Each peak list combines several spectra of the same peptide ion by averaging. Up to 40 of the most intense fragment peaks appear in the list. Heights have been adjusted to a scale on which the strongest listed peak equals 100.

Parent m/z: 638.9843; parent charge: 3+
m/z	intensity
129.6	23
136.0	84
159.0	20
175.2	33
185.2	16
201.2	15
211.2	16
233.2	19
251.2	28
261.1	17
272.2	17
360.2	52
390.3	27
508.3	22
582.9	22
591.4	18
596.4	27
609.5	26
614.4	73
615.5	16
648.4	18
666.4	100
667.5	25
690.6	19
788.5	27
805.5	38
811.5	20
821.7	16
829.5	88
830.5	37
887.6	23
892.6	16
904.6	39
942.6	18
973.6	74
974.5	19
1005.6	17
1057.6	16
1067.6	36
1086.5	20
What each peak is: 175.2 (y_1), 508.3 (y_4), 609.5 (y_5), 666.4 (y_6), 829.5 (y_7), 942.6 (y_8), 1057.6 (y_9), 251.2 (b_2), 614.4 (b_5), 973.6 (b_8), 1086.5 (b_9), 591.4 (y_5-H2O), 648.4 (y_6-H2O), 811.5 (y_7-H2O), 233.2 (b_2-H2O), 596.4 (b_5-H2O), 136.0 (Imm-Y), 615.5 (b_5 isotope), 667.5 (y_6 isotope), 830.5 (y_7 isotope), 974.5 (b_8 isotope)
Leading candidate: HLFSEPFDIYGTYVAR (confidence 99%)
Elemental formula: C91H127N21O25
Explained intensity: 63%
Cleavages seen: 9 of 15
Order taken from the database: H1-L2, F3-E5, P6-F7, Y13-A15

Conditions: Sample: Zea mays. The data were collected using HCD fragmentation. The fragment scans are low resolution (about ±0.5 m/z).